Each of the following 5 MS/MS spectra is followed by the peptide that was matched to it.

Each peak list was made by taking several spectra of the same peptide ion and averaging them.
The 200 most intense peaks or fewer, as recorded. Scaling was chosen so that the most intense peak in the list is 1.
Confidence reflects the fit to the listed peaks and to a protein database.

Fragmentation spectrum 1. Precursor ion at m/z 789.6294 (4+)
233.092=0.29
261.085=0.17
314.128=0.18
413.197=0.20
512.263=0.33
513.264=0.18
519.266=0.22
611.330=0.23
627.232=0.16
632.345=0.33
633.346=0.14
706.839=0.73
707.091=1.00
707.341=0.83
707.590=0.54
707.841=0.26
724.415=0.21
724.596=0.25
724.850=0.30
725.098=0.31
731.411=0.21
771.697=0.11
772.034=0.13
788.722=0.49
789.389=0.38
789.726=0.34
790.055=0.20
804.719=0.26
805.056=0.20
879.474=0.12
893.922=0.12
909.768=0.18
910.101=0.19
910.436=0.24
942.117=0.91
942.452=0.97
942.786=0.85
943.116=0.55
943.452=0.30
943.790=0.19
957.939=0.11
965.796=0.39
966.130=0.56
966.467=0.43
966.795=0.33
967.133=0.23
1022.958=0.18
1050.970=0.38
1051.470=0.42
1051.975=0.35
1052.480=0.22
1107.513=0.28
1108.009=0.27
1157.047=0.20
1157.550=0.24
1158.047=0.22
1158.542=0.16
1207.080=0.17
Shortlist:
- EMAPTDVVVLGEESHNVHDMSFVIC[+57.0215]IAR 90%
Share of listed intensity explained: 83%
Fragment annotation:
  707.091 y25^4+ M+1
  942.452 y25^3+ M+1
  942.117 y25^3+
  942.786 y25^3+ M+2
  707.341 y25^4+ M+2
  706.839 y25^4+
  966.130 y26^3+ M+1
  943.116 y25^3+ M+3
  707.590 y25^4+ M+3
  966.467 y26^3+ M+2
  1051.470 y18^2+ M+1
  965.796 y26^3+
  1050.970 y18^2+
  1051.975 y18^2+ M+2
  512.263 internal PTDVV
  632.345 y5
  966.795 y26^3+ M+3
  725.098 y26^4+ M+2
  724.850 y26^4+ M+1
  233.092 a2
  1107.513 y19^2+
  1108.009 y19^2+ M+1
  804.719 y21^3+
  724.596 y26^4+
  1157.550 y20^2+ M+1
  910.436 y24^3+ M+2
  611.330 internal PTDVVV
  1052.480 precursor^3+
  1158.047 y20^2+ M+2
  519.266 y4
  731.411 y6
  805.056 y21^3+ M+1
  413.197 internal PTDV
  1157.047 y20^2+
  910.101 y24^3+ M+1
  314.128 internal PTD
  513.264 internal PTDVV M+1
  909.768 y24^3+
  261.085 b2
  1158.542 y20^2+ M+3
  627.232 b6-H2O
  633.346 y5 M+1
  772.034 y20^3+ M+1
  957.939 y16^2+
  771.697 y20^3+

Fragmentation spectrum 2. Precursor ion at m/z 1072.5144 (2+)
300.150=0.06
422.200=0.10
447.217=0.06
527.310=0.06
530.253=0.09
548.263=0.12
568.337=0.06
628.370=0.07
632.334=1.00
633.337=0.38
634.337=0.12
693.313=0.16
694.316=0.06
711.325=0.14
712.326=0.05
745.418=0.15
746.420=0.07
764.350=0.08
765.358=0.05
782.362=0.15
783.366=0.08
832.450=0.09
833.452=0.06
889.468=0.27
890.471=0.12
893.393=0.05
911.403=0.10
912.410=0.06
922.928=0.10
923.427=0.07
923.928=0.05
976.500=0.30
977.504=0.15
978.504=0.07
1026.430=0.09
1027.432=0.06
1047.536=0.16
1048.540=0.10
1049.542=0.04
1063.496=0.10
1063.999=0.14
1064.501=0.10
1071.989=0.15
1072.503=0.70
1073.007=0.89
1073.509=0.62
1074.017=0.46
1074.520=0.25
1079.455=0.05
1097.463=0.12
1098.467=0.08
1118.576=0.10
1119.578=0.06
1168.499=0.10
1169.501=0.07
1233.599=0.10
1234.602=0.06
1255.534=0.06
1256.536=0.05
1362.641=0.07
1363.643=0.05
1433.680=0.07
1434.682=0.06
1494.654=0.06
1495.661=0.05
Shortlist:
- EAVFTYAEDAASGSLPLM[+15.9949]QK 99%
Share of listed intensity explained: 95%
Fragment annotation:
  632.334 y5
  1073.007 precursor^2+ M+1
  1072.503 precursor^2+
  1073.509 precursor^2+ M+2
  1074.017 precursor^2+ M+3
  633.337 y5 M+1
  976.500 y9
  889.468 y8
  1047.536 y10
  693.313 b6-H2O
  782.362 b7
  745.418 y6
  977.504 y9 M+1
  711.325 b6
  1063.999 precursor-H2O^2+ M+1
  1097.463 b10
  548.263 b5
  634.337 y5 M+2
  890.471 y8 M+1
  1064.501 precursor-H2O^2+ M+2
  1233.599 y12
  1063.496 precursor-H2O^2+
  422.200 y3
  1168.499 b11
  911.403 b8
  922.928 y17^2+
  1048.540 y10 M+1
  1118.576 y11
  530.253 b5-H2O
  1026.430 b9
  832.450 y7
  764.350 b7-H2O
  1098.467 b10 M+1
  783.366 b7 M+1
  923.427 y17^2+ M+1
  1169.501 b11 M+1
  746.420 y6 M+1
  978.504 y9 M+2
  1433.680 y14
  1362.641 y13
  300.150 b3
  568.337 y5-CH4SO
  1027.432 b9 M+1
  694.316 b6-H2O M+1
  1494.654 b15-H2O
  447.217 b4
  1119.578 y11 M+1
  912.410 b8 M+1
  833.452 y7 M+1
  1234.602 y12 M+1
  1255.534 b12
  1434.682 y14 M+1
  923.928 y17^2+ M+2
  1363.643 y13 M+1
  712.326 b6 M+1
  893.393 b8-H2O
  1495.661 b15-H2O M+1
  765.358 b7-H2O M+1
  1256.536 b12 M+1
  1079.455 b10-H2O
  1049.542 y10 M+2

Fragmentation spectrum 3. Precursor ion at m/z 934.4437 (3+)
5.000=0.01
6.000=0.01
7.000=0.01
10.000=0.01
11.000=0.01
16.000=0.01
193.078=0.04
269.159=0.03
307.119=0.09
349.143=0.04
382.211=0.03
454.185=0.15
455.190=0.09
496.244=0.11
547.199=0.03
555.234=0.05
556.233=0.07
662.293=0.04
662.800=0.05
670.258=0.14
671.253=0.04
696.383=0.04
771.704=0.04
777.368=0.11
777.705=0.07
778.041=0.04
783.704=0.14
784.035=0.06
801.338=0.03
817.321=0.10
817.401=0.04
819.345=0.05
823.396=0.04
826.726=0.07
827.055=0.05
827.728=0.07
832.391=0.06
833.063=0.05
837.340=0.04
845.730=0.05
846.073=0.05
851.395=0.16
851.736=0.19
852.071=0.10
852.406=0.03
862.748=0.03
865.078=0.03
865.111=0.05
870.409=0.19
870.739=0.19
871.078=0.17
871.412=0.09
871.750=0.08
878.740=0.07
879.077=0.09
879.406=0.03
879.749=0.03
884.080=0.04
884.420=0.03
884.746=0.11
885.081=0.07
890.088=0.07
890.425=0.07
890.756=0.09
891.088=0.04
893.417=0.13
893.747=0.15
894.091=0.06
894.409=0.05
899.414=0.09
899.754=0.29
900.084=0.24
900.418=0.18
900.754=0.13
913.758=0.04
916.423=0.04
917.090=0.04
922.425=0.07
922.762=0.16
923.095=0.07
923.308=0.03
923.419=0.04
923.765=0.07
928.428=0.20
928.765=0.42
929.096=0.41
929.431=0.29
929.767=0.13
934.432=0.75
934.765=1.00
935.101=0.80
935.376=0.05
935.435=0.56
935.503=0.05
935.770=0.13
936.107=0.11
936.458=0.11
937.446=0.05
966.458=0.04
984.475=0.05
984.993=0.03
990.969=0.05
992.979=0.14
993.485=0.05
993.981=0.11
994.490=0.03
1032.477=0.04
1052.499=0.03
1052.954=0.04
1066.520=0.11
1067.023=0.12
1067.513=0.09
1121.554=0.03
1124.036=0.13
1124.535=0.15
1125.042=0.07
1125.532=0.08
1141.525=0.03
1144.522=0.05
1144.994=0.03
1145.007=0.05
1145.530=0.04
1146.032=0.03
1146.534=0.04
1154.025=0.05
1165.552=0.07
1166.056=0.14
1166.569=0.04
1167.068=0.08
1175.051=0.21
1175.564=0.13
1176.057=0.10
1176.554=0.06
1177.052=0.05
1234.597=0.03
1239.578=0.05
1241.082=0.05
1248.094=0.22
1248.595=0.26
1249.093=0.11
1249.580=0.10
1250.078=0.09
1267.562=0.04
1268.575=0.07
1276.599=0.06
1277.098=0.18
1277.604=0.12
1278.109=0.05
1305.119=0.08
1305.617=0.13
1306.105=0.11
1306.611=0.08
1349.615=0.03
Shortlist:
- GPLNNW[+15.9949]ATHLSDPLHTTIFDTFGGSS 99%
Share of listed intensity explained: 56%
Fragment annotation:
  934.765 precursor^3+ M+1
  935.101 precursor^3+ M+2
  934.432 precursor^3+
  935.435 precursor^3+ M+3
  928.765 precursor-NH3^3+
  929.096 precursor-NH3^3+ M+1
  929.431 precursor-NH3^3+ M+2
  1248.595 b22^2+ M+1
  1248.094 b22^2+
  928.428 precursor-H2O^3+
  870.409 b8
  1124.535 b20^2+ M+1
  454.185 y5
  670.258 y7
  1166.056 b21-NH3^2+
  992.979 b18^2+
  929.767 precursor-NH3^3+ M+3
  1124.036 b20^2+
  1305.617 b24^2+ M+1
  1067.023 b19^2+ M+1
  993.981 b18^2+ M+2
  936.458 b17^2+
  1306.105 b24^2+ M+2
  1066.520 b19^2+
  1249.093 b22^2+ M+2
  496.244 b5
  817.321 y8
  1249.580 b22^2+ M+3
  1067.513 b19^2+ M+2
  871.412 b8 M+1
  307.119 y4
  455.190 y5 M+1
  1125.532 b20^2+ M+3
  1305.119 b24^2+
  1306.611 b24^2+ M+3
  1167.068 b21-NH3^2+ M+2
  1165.552 b21-H2O^2+
  1125.042 b20^2+ M+2
  832.391 y16-H2O^2+
  1276.599 b23^2+
  993.485 b18^2+ M+1
  555.234 y6
  1144.522 y21-H2O^2+
  1239.578 b22-NH3^2+
  1145.007 y21-H2O^2+ M+1
  984.475 b18-NH3^2+
  671.253 y7 M+1
  193.078 y2
  1166.569 b21-NH3^2+ M+1
  349.143 internal FGGS
  966.458 y18^2+
  1267.562 y23^2+
  1052.499 y20^2+
  382.211 b4
  994.490 b18^2+ M+3
  984.993 b18-NH3^2+ M+1

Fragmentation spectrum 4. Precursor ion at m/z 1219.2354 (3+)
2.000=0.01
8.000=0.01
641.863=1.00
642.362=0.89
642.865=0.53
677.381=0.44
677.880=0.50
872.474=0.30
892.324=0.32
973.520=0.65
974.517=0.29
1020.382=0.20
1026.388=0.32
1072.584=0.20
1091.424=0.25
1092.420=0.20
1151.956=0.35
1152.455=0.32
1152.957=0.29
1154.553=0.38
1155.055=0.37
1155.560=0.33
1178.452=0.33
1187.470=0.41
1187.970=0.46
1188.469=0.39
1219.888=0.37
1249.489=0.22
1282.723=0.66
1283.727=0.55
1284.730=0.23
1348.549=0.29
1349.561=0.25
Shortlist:
- EC[+57.0215]AVDSTEQASAVTSNTDDSYAAPLVTNQEQLLK 90%
Share of listed intensity explained: 76%
Fragment annotation:
  641.863 y11^2+
  642.362 y11^2+ M+1
  1282.723 y11
  973.520 y8
  1283.727 y11 M+1
  642.865 y11^2+ M+2
  677.880 y12^2+ M+1
  677.381 y12^2+
  1154.553 y21^2+
  1155.055 y21^2+ M+1
  1178.452 b11
  1155.560 y21^2+ M+2
  892.324 b8
  872.474 y7
  1348.549 b13
  974.517 y8 M+1
  1349.561 b13 M+1
  1091.424 b10
  1284.730 y11 M+2
  1249.489 b12
  1072.584 y9
  1020.382 b9
  1092.420 b10 M+1

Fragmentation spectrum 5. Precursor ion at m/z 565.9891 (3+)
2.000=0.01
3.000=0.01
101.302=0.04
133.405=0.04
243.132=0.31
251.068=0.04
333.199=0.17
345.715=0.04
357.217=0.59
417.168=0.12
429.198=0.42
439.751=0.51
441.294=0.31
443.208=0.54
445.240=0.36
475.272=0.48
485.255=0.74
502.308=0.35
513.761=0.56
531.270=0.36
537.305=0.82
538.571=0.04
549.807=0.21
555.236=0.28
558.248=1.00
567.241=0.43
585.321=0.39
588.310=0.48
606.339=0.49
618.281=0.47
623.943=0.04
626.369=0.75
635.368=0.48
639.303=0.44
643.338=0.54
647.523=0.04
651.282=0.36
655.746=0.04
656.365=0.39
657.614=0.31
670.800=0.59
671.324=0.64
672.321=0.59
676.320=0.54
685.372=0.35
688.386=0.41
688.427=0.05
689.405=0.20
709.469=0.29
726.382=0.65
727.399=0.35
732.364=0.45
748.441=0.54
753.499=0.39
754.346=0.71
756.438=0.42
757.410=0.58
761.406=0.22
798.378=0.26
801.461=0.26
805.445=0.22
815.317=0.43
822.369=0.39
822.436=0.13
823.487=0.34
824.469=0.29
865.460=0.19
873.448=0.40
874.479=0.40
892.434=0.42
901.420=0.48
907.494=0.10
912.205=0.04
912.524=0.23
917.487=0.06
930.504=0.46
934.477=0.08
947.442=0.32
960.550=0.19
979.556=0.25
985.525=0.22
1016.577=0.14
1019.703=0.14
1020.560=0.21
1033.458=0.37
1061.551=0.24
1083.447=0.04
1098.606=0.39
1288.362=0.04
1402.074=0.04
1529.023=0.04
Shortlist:
- ELLELLLDTSHVVSK 90%
Share of listed intensity explained: 12%
Fragment annotation:
  485.255 b4
  757.410 y7
  606.339 y11^2+
  1098.606 y10
  656.365 y6
  727.399 y13^2+
  243.132 b2
  985.525 y9
  549.807 y10^2+

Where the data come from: Sample species: Zea mays. The method of fragmentation was CID.